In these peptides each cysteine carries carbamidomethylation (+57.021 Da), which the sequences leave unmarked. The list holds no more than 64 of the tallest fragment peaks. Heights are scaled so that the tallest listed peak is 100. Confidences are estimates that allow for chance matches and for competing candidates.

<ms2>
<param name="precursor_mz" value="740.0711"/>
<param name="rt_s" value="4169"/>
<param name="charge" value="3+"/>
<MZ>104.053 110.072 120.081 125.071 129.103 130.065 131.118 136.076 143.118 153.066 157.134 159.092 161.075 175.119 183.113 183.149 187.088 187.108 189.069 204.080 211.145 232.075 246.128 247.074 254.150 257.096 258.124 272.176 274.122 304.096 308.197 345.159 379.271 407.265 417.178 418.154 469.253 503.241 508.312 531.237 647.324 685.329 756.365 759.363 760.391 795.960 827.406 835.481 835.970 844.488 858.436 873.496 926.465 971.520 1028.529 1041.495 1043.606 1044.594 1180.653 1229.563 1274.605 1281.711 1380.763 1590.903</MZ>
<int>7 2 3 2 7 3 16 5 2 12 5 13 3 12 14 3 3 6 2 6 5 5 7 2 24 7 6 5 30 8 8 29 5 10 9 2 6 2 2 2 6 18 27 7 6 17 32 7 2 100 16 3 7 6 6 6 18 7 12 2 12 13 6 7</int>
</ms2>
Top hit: LCAWPPLVTHGLLLQAWSR (very high)
PTMs: only the fixed ones
Molecular formula: C104H160N28O24S
Calculated mass: 2217.1881 Da
Explained intensity: 52%
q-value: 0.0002
Taxon: Homo sapiens
Neutral mass: 2217.191 Da
Stretches of unproven order: L1-C2, P6-L7, G11-L12, Q15-S18
Fragment ions: y1 = 175.12; y5 = 647.32; y7 = 873.50; y9 = 1043.61; y10 = 1180.65; y11 = 1281.71; y12 = 1380.76; y14 = 1590.90; y14^2 = 795.96; y15^2 = 844.49; b2 = 274.12; b3 = 345.16; b4 = 531.24; y15-18^2 = 835.48; y15-17^2 = 835.97; a2 = 246.13; a4 = 503.24; int(PL-28) = 183.15; int(CA-28) = 204.08; int(PL) = 211.15; int(CA) = 232.08; int(AW) = 258.12; int(PPL) = 308.20; int(PPLV) = 407.27; int(CAW) = 418.15; int(PPLVT) = 508.31; Imm-H = 110.07; Imm-W = 159.09

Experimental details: Origin (species): Homo sapiens. Protein cleavage by trypsin. These spectra were measured on Q Exactive HF.